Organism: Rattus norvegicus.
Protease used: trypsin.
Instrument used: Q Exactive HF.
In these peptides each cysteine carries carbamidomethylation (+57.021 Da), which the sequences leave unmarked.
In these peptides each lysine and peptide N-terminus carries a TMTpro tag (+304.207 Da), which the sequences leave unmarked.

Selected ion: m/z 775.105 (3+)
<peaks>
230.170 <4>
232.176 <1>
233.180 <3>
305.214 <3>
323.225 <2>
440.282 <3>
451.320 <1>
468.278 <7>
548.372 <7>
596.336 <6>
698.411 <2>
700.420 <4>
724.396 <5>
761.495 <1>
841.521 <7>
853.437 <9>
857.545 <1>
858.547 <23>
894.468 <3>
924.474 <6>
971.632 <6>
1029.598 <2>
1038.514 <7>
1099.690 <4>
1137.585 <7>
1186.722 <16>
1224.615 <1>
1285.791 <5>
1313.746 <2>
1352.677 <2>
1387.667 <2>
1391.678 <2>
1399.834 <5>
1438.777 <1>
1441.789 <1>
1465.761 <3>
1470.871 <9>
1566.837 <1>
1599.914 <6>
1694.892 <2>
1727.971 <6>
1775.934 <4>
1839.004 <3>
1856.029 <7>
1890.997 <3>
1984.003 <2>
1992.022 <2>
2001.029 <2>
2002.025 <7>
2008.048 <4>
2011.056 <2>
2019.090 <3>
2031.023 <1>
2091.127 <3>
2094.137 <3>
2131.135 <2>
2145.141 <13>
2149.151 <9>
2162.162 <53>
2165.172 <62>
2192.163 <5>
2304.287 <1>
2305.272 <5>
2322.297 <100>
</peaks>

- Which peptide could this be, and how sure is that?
  YQQEANVSQLPGRPK
ID confidence: 0.99

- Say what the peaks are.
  {"cleaved tag": 305.214, "a1+": 440.282, "y1+": 451.320, "b1+": 468.278, "y2+": 548.372, "b2+": 596.336, "y10++": 700.420, "b3+": 724.396, "y4+": 761.495, "y5-NH3+": 841.521, "b4+": 853.437, "y5+": 858.547, "b5+": 924.474, "y6+": 971.632, "b6+": 1038.514, "y7+": 1099.690, "b7+": 1137.585, "y8+": 1186.722, "b8+": 1224.615, "y9+": 1285.791, "b9+": 1352.677, "y10+": 1399.834, "b10+": 1465.761, "y11+": 1470.871, "y12+": 1599.914, "y13+": 1727.971, "b13+": 1775.934, "y14-NH3+": 1839.004, "y14+": 1856.029}

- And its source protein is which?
  Protein TANC2 (Tanc2, F1LTE0), residues 1566 to 1580.

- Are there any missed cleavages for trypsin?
  None.